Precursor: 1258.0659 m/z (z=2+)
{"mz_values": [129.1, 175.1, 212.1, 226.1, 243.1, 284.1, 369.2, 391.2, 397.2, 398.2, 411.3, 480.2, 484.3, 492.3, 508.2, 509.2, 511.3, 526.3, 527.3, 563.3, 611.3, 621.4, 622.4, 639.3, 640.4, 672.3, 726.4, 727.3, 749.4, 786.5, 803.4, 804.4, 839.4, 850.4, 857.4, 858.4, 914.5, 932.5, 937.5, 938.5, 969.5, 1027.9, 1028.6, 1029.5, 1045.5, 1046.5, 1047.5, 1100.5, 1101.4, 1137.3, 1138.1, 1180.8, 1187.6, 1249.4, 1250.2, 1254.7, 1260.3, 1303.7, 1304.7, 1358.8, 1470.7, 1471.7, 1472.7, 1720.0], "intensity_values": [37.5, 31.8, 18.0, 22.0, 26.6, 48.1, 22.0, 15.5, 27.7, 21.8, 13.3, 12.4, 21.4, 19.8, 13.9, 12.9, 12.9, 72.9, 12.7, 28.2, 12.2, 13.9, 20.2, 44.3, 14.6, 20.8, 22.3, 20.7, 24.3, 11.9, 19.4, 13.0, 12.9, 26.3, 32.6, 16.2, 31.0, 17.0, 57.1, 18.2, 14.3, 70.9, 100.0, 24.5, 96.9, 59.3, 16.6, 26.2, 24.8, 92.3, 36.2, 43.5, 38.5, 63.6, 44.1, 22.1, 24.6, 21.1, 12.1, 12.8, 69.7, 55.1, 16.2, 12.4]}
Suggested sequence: KNPADISMGMPWSYSTGEATSER
P(correct): 0.99
Calculated monoisotopic mass: 2514.1155 Da
Precursor mass error: +0.7 ppm
Intensity explained: 57%
Bonds covered: 17 of 22
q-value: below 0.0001
Source protein: Ubiquitin carboxyl-terminal hydrolase 54 (Usp54, Q8BL06)
Residues: 976-998
Precursor neutral mass: 2514.117 Da
Identified fragments: y1 at 175.1, y3 at 391.2, y4 at 492.3, y5 at 563.3, y7 at 749.4, y8 at 850.4, y9 at 937.5, y10 at 1100.5, y11 at 1187.6, y13 at 1470.7, y21++ at 1137.3, b2 at 243.1, b4 at 411.3, b5 at 526.3, b6 at 639.3, b7 at 726.4, b8 at 857.4, b9 at 914.5, b10 at 1045.5, b2-NH3 at 226.1, b5-H2O at 508.2, b6-H2O at 621.4, b6-NH3 at 622.4, b8-H2O at 839.4, a6 at 611.3, prec-H2O++ at 1249.4, b5 isotope at 527.3, b6 isotope at 640.4, b8 isotope at 858.4, y9 isotope at 938.5, b10 isotope at 1046.5, y13 isotope at 1471.7

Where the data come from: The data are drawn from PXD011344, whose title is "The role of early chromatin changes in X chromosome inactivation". Sampled organism(s): Mus musculus. The sample: strain: TX1072 female embryonic stem cell line or derived clone; material: embryonic stem cell nuclear extract; extract: anti-FLAG immunoprecipitation, on-bead digest. Protease used: trypsin. Instrument: Orbitrap Fusion (fragmentation by HCD). Fragment masses are of low resolution, good to about 0.5 m/z.